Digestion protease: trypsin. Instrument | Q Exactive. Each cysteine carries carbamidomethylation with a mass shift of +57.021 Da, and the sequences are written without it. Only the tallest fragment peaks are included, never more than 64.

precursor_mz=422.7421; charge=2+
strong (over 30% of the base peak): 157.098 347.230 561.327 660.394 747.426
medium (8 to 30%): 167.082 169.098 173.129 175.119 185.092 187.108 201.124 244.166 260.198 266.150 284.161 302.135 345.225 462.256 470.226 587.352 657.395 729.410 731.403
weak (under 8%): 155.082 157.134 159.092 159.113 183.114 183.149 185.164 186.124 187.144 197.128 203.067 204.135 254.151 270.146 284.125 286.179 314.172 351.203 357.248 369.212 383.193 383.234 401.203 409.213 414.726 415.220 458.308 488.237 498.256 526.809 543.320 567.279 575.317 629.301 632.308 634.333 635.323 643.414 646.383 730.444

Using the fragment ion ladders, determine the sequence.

The neutral mass calculated from the precursor m/z 422.7421 and charge 2+ is 843.470 Da.

y-ion series, C-terminus onward, starting at 19.018 (water plus a proton):
y2 260.198: +241.180 = maybe K + L/I; order not shown
y3 347.230: +87.032 = S
y4 462.256: +115.026 = D
y5 561.327: +99.071 = V
y6 660.394: +99.067 = V
y7 747.426: +87.032 = S
Step from the last y ion to MH+: 97.05 = P

b series read N-terminus first; origin at a proton (1.007):
b2 185.092: +184.085 = maybe P + S; order not shown
b3 284.161: +99.069 = V
b5 498.256: +214.095 = maybe D + V; order not shown
Interval from the last b ion to the full peptide (MH+ less H2O): 328.21 = a stretch that the mass alone does not identify

That gives PSVVDS[241.180 Da]; these steps do not settle the rest.

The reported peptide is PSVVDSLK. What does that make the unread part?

LK weighs 241.179, for the gap of 241.180.
Whole peptide: calculated 843.470 Da, measured 843.470.

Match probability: 0.99
Assignments: 157.10 is a2; 159.11 is int(SV-CO); 167.08 is b2-H2O; 169.10 is int(SV-H2O); 173.13 is int(SL-CO); 183.11 is int(SL-H2O); 185.09 is b2; 187.11 is int(SV); 201.12 is int(SL); 203.07 is int(DS); 260.20 is y2; 266.15 is b3-H2O; 284.13 is int(VDS-H2O); 284.16 is b3; 286.18 is int(SVV); 302.14 is int(VDS); 314.17 is int(VVD); 347.23 is y3; 401.20 is int(SVVD); 415.22 is int(VDSL); 462.26 is y4; 498.26 is b5; 543.32 is y5-H2O; 561.33 is y5; 567.28 is b6-H2O; 660.39 is y6; 729.41 is y7-H2O; 747.43 is y7